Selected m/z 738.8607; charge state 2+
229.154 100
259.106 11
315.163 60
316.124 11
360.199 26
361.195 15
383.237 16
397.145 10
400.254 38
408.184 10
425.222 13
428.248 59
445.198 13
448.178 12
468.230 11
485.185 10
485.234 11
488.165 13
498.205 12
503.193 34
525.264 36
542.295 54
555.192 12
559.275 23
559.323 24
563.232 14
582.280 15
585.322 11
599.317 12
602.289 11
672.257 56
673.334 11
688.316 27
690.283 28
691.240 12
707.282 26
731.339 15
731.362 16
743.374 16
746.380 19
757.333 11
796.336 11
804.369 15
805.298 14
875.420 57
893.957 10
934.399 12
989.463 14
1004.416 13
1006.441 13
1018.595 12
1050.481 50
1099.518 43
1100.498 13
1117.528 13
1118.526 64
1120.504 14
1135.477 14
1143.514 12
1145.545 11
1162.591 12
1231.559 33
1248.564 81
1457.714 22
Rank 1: SGVAINGFEGGQMPL [99%]
Formula: C64H101N17O21S | Calculated monoisotopic mass: 1475.7079 Da | Protein match: Large ribosomal subunit protein uL15 (rplO, B8H4F3) | Taxon: Caulobacter vibrioides | Specificity: one end was not made by the enzyme | Order not shown by the fragments: S1-A4, P14-L15
Peaks accounted for: 229.154 = y2 | 315.163 = b4 | 360.199 = y3 | 400.254 = a5 | 428.248 = b5 | 448.178 = int(NGFE) | 525.264 = b6-NH3 | 542.295 = b6 | 582.280 = b7-NH3 | 599.317 = b7 | 602.289 = y6 | 731.339 = y7 | 746.380 = b8 | 875.420 = b9 | 989.463 = b11 | 1099.518 = b12-H2O | 1100.498 = b12-NH3 | 1117.528 = b12 | 1145.545 = y11-NH3 | 1231.559 = b13-NH3 | 1248.564 = b13

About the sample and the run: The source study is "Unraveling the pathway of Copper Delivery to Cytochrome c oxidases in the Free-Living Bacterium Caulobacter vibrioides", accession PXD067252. The sample was sourced from Caulobacter vibrioides NA1000. Conditions of this sample: strain: NA1000; material: whole cells. Enzymatic digestion was performed using trypsin. The peptides were measured on timsTOF Pro.